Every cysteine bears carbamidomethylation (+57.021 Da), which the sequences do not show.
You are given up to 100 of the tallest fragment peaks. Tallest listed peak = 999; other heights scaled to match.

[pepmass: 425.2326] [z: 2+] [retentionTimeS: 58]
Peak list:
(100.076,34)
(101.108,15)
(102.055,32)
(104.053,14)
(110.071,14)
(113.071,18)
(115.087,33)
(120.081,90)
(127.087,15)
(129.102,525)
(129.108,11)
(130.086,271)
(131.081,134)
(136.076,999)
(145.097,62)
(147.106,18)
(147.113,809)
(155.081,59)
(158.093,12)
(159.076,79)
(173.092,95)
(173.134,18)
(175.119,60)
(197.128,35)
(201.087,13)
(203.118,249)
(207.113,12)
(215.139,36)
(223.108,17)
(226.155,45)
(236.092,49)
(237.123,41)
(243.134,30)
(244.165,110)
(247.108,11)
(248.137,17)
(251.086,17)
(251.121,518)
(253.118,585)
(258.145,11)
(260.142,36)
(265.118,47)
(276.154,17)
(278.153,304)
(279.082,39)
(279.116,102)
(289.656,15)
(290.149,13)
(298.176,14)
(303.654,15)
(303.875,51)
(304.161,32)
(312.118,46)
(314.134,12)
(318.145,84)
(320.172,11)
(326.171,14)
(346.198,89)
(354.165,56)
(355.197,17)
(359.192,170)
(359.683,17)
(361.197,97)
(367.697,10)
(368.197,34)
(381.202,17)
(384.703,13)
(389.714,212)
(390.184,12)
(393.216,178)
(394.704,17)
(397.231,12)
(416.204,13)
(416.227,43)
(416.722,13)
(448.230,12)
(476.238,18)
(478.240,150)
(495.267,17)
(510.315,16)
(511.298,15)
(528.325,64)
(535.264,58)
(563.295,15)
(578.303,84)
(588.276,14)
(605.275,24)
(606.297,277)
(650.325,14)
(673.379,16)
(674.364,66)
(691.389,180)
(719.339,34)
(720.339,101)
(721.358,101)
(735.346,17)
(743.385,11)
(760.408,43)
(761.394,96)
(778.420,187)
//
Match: ASYRQPK 99%
Modifications: none
Formula: C37H60N12O11
Calculated mass: 848.4505 Da
Backbone bonds with an ion: 6 of 6
From protein: Serine/threonine-protein kinase Nek9 (NEK9, Q8TD19)
Protein positions: 412-418
Precursor neutral mass: 848.451 Da
Peak annotations: imm K at 101.11; y1-H2O at 129.10; y1-NH3 at 130.09; a2 at 131.08; imm Y at 136.08; y1 at 147.11; b2 at 159.08; y2-H2O at 226.16; y2 at 244.17; b5 2+ at 303.65; internal YR at 320.17; y5 2+ at 346.20; y3-NH3 at 355.20; y6-NH3 2+ at 381.20; y6 2+ at 389.71; p-H2O 2+ at 416.23; p-NH3 2+ at 416.72; internal YRQ at 448.23; b4 at 478.24; y4-H2O at 510.32; y4-NH3 at 511.30; y4 at 528.33; internal SYRQ at 535.26; a5 at 578.30; b5 at 606.30; y5-NH3 at 674.36; y5 at 691.39; y6-H2O at 760.41; y6-NH3 at 761.39; y6 at 778.42

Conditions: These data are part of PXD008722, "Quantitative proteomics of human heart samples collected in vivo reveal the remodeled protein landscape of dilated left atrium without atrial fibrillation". The sample was obtained from Homo sapiens. Tissue homogenized, TCA precipitated, reduced/alkylated, Lys-C/trypsin in-solution digest, C18 SepPak desalting, high-pH reversed-phase prefractionation into 12 fractions; nano-LC C18 1 h gradient, Q Exactive HF, positive ESI, data-dependent Top12 HCD. Conditions of this sample: material: right atrium biopsy; clinical group: mitral valve regurgitation; fraction: 5. Digestion was done with trypsin. Fragmented by HCD.